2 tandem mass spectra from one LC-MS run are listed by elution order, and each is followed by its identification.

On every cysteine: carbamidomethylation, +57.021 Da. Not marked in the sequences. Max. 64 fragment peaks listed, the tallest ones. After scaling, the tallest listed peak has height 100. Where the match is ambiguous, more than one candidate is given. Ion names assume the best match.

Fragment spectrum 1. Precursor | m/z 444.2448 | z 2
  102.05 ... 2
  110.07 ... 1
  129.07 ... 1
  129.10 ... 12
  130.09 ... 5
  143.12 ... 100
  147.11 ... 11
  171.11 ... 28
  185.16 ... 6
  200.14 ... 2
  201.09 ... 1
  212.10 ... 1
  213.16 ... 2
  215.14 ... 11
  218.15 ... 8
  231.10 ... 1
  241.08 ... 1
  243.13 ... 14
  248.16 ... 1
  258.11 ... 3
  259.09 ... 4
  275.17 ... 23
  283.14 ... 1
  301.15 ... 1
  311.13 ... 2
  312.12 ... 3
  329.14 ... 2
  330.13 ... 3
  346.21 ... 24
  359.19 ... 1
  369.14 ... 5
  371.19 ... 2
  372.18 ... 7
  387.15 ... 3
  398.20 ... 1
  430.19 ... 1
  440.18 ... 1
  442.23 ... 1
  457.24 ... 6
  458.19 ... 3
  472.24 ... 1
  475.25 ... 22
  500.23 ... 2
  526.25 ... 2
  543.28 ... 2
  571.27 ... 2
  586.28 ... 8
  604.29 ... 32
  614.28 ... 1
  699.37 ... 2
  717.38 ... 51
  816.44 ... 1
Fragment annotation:
| m/z | ion |
|---|---|
| 147.11 | y1 |
| 218.15 | y2 |
| 275.17 | y3 |
| 346.21 | y4 |
| 475.25 | y5 |
| 604.29 | y6 |
| 717.38 | y7 |
| 359.19 | y7(2+) |
| 816.44 | y8 |
| 171.11 | b2 |
| 129.10 | y1-H2O |
| 130.09 | y1-NH3 |
| 200.14 | y2-H2O |
| 457.24 | y5-H2O |
| 586.28 | y6-H2O |
| 699.37 | y7-H2O |
| 143.12 | a2 |
| 129.07 | internal-AG |
| 185.16 | internal-VL-CO |
| 201.09 | internal-EA |
| 213.16 | internal-VL |
| 215.14 | internal-LE-CO |
| 231.10 | internal-EE-CO |
| 241.08 | internal-EE-H2O |
| 243.13 | internal-LE |
| 258.11 | internal-EAG |
| 259.09 | internal-EE |
| 312.12 | internal-EEA-H2O |
| 329.14 | internal-EAGA |
| 330.13 | internal-EEA |
| 372.18 | internal-LEE |
| 387.15 | internal-EEAG |
| 102.05 | imm E |
Candidate sequences:
* AVLEEAGAK, probability 99%
Molecular formula: C38H66N10O14 | Monoisotopic mass: 886.4760 Da | Precursor error: -1.1 ppm | Backbone bonds with an ion: 8 of 8 | Measured neutral mass: 886.475 Da

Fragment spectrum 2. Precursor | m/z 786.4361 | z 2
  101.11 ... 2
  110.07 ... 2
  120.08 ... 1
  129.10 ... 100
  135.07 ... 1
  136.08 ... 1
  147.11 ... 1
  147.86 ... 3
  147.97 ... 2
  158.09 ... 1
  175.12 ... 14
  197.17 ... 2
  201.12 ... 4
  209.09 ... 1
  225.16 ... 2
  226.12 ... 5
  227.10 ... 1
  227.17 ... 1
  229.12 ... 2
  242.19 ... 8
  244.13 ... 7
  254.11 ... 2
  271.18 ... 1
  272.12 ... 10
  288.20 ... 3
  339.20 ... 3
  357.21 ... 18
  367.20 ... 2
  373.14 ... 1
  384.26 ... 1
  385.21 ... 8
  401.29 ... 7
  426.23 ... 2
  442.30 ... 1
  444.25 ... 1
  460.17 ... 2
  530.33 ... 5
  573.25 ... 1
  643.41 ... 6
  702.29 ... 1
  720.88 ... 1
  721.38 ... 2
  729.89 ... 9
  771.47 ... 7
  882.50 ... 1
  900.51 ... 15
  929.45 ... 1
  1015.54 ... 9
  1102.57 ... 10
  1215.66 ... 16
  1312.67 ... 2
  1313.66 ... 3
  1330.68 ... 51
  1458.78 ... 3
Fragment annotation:
| m/z | ion |
|---|---|
| 175.12 | y1 |
| 288.20 | y2 |
| 401.29 | y3 |
| 530.33 | y4 |
| 643.41 | y5 |
| 771.47 | y6 |
| 900.51 | y7 |
| 1015.54 | y8 |
| 1102.57 | y9 |
| 1215.66 | y10 |
| 1330.68 | y11 |
| 1458.78 | y12 |
| 729.89 | y12(2+) |
| 242.19 | b2 |
| 357.21 | b3 |
| 929.45 | b8 |
| 158.09 | y1-NH3 |
| 271.18 | y2-NH3 |
| 384.26 | y3-NH3 |
| 882.50 | y7-H2O |
| 1312.67 | y11-H2O |
| 1313.66 | y11-NH3 |
| 721.38 | y12-NH3(2+) |
| 225.16 | b2-NH3 |
| 339.20 | b3-H2O |
| 201.12 | internal-LS |
| 227.17 | internal-LL |
| 229.12 | internal-DL |
| 244.13 | internal-KD |
| 373.14 | internal-DEQ |
| 444.25 | internal-KDLS |
| 460.17 | internal-SDEQ |
| 101.11 | imm K |
Candidate sequences:
* IKDLSDEQIELLR, probability 99%
Molecular formula: C68H118N18O24 | Monoisotopic mass: 1570.8566 Da | Precursor error: +0.6 ppm | Backbone bonds with an ion: 12 of 12 | Measured neutral mass: 1570.858 Da

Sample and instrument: Enzyme: trypsin. Tandem mass spectra were obtained on LTQ Orbitrap Velos by means of HCD fragmentation.